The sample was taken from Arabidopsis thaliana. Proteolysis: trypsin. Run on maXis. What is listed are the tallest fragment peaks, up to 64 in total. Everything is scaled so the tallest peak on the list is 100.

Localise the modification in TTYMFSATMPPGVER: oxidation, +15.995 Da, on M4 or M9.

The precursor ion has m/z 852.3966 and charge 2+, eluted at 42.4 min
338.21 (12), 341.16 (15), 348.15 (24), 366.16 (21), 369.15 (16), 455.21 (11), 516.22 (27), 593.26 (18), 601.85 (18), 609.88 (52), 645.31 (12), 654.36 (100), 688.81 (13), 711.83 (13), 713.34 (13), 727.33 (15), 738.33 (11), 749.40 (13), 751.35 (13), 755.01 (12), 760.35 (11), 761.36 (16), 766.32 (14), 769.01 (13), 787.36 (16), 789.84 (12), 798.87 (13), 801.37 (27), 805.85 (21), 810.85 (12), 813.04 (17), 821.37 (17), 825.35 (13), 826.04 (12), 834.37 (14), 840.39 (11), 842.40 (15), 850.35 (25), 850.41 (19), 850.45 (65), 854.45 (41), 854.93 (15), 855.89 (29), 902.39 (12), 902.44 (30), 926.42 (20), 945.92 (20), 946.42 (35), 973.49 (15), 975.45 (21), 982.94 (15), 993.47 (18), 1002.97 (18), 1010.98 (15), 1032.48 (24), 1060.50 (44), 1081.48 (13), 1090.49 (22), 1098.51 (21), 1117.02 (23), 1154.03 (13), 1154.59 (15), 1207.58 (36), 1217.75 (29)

Fits M9, not M4: y8 at 902.44, y10 at 1060.50 and y11 at 1207.58. The modified site is M9, giving TTYMFSATM[Oxidation]PPGVER.

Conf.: 90%
Peak identities:
654.36,y6
902.44,y8
973.49,y9
1060.50,y10
1207.58,y11
751.35,y13++
366.16,b3
348.15,b3-H2O